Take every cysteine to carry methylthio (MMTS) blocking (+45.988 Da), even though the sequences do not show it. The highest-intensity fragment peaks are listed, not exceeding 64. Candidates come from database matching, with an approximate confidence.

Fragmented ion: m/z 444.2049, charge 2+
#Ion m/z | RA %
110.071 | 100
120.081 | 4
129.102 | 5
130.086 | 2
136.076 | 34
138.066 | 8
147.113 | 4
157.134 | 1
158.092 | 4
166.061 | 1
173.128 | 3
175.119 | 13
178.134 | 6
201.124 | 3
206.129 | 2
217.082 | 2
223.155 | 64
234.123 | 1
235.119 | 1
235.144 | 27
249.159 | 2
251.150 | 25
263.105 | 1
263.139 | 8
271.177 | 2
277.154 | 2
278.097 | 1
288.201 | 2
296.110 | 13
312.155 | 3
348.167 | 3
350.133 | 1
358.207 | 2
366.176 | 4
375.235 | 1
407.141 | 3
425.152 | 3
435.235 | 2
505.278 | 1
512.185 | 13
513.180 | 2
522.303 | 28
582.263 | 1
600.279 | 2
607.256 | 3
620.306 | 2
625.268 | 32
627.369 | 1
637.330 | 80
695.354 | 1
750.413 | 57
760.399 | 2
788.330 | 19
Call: VYLSECK
Estimated confidence: secure
Molecular formula: C38H62N8O12S2
Error: +2.7 ppm
Explained intensity: 28%
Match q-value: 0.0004
Protein: Plasminogen (Plg, Q01177)
Species: Rattus norvegicus
Measured neutral mass: 886.395 Da
Order not shown by the fragments: none
Annotated peaks: y1-18 (129.102), y1-17 (130.086), Y immonium (136.076), y1 (147.113), a2 (235.144), b2 (263.139), y2-18 (278.097), y2 (296.110), y3-18 (407.141), y3 (425.152), y4 (512.185), y5-18 (607.256), y5 (625.268), y6 (788.330)

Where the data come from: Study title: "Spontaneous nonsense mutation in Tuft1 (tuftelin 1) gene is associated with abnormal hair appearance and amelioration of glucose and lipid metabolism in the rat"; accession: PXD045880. Sampled organism(s): Rattus norvegicus. Digestion protease: trypsin. Instrument used: Orbitrap Exploris 480. Fragmentation used: HCD.